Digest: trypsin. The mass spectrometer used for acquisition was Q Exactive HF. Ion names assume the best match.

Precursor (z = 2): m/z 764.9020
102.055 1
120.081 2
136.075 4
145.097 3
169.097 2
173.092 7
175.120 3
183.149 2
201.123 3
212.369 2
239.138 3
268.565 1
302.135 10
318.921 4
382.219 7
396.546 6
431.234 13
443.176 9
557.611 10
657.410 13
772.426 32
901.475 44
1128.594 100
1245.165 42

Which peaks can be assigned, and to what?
{"102.06": "immonium E", "145.10": "a2", "173.09": "b2", "175.12": "y1", "302.14": "b3", "431.23": "y5", "657.41": "y7", "772.43": "y8", "901.48": "y9", "1128.59": "y11"}

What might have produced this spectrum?
TAEVNLEDLLGAAGR [99%]

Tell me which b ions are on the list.
b2 and b3.

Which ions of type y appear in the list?
y1, y5, y7, y8, y9 and y11.